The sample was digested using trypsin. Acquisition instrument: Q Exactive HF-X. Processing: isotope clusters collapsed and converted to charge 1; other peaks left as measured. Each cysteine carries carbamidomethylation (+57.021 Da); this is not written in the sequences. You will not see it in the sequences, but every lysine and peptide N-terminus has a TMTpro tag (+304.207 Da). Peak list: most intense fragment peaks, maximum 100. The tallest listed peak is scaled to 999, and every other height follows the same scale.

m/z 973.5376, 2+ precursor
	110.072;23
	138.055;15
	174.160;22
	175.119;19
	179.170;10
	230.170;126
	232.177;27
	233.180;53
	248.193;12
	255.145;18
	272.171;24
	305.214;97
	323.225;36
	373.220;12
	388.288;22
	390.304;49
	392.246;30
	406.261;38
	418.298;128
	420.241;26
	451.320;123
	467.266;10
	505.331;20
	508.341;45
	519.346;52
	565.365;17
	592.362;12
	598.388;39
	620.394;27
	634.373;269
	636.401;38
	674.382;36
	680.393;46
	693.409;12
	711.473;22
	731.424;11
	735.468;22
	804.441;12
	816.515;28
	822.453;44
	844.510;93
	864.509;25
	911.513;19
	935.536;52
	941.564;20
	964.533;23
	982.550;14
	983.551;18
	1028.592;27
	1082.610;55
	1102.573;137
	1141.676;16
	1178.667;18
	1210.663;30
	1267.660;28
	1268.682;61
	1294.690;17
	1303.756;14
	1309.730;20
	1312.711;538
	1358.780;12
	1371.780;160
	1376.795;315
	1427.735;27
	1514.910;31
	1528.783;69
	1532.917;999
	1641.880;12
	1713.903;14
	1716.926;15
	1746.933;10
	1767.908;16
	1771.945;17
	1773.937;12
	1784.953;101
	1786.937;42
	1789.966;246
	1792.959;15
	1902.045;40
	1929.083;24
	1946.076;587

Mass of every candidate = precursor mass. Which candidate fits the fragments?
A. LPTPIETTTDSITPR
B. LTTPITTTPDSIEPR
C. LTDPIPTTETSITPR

C = LTDPIPTTETSITPR. Matched b and y ions by option: 6 for A, 8 for B and 14 for C.

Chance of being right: 0.99
Matched peaks: y1 = 175.119, y2-NH3 = 255.145, y2 = 272.171, whole tag = 305.214, y3 = 373.220, a1 = 390.304, b1 = 418.298, b2 = 519.346, b3 = 634.373, y6 = 674.382, b4 = 731.424, a5 = 816.515, b5 = 844.510, b6 = 941.564, p-H2O^2 = 964.533, y10 = 1102.573, y12-H2O = 1294.690, y12 = 1312.711, y13 = 1427.735, y14 = 1528.783, p = 1946.076